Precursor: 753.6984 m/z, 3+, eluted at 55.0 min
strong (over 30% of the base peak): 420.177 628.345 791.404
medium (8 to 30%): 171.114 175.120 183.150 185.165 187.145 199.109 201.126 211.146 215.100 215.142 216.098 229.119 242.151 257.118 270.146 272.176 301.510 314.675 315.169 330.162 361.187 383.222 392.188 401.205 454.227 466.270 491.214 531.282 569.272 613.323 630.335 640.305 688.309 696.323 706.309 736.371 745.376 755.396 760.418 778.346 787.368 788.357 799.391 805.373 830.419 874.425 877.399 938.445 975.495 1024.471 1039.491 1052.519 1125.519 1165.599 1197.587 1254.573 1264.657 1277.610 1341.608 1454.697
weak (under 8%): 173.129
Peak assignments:
175.120: y1+
361.187: y3+
531.282: y5+
628.345: y6+
314.675: y6++
791.404: y7+
938.445: y8+
1039.491: y9+
1254.573: y12+
1341.608: y13+
1454.697: y14+
257.118: b2+
420.177: b3+
491.214: b4+
706.309: b6+
805.373: b7+
975.495: y9-CH4SO+
1277.610: y13-CH4SO+
787.368: b7-H2O+
788.357: b7-NH3+
229.119: a2+
392.188: a3+
171.114: GI internal
173.129: TV-CO internal
201.126: TV internal
216.098: NT internal
242.151: GIA internal
315.169: NTV internal
Putative IDs: {"[Formyl]-DLYANTVLSGGTTM[Oxidation]YPGIADR": "more likely than not, 80%"}

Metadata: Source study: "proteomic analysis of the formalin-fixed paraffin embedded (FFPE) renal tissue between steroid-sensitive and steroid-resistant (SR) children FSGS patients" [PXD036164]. Origin (species): Homo sapiens. Sample conditions: material: kidney biopsy, formalin-fixed paraffin-embedded; clinical group: focal segmental glomerulosclerosis (children). The digestion used trypsin. Tandem mass spectra were obtained on Q Exactive HF by means of HCD fragmentation.